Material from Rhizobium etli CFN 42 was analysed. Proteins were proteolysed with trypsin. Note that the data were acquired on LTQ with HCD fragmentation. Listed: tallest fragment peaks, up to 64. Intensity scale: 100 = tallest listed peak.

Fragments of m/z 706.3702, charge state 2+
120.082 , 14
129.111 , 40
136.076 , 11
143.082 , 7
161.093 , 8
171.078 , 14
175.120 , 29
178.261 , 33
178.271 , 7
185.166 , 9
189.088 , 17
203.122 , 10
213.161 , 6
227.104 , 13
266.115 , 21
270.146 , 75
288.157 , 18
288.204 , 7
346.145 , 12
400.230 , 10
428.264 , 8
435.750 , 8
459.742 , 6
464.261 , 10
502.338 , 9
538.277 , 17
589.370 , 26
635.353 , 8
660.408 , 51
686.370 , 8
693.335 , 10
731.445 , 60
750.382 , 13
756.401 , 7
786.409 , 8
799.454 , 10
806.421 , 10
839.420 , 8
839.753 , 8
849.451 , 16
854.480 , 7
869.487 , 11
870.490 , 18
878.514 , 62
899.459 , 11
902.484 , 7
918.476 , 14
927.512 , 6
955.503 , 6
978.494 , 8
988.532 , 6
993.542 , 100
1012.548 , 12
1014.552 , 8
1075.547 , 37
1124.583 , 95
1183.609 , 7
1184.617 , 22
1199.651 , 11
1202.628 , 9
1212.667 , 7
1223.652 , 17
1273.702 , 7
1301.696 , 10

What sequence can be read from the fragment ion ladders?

For precursor m/z 706.3702 and charge 2+: neutral mass 1410.726 Da.

The y ladder begins at 19.018 (water plus a proton) and is read from the C-terminus:
y1 175.120: +156.102 = R
y2 288.204: +113.084 = L/I
y4 502.338: +214.134 = a gap consistent with L/I + T
y5 589.370: +87.032 = S
y6 660.408: +71.038 = A
y7 731.445: +71.037 = A
y8 878.514: +147.069 = F
y9 993.542: +115.028 = D
y10 1124.583: +131.041 = M
y11 1223.652: +99.069 = V
The gap from the last y ion to the whole peptide (MH+) is 188.08, which corresponds to a gap consistent with G + M, or S + T

The b series is read from the N-terminus and starts from a proton (1.007):
b2 189.088: +188.081 = a gap consistent with G + M, or S + T
b3 288.157: +99.069 = V

Reading, N- to C-terminus: (188.081 Da)VMDFAAS(214.134 Da)LR (unresolved stretches are given as masses). I and L are not distinguished.

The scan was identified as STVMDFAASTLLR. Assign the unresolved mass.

ST accounts for the 188.081 gap (calc. 188.080).
TL accounts for the 214.134 gap (calc. 214.132).
The whole peptide comes to 1410.718 Da, against 1410.726 measured.

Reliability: near certain
Peak identities:
* 120.082 = immonium F
* 143.082 = internal AA
* 161.093 = a2
* 171.078 = b2-H2O
* 175.120 = y1
* 189.088 = b2
* 270.146 = b3-H2O
* 288.157 = b3
* 288.204 = y2
* 346.145 = internal VMD
* 502.338 = y4
* 589.370 = y5
* 660.408 = y6
* 731.445 = y7
* 878.514 = y8
* 993.542 = y9
* 1124.583 = y10
* 1223.652 = y11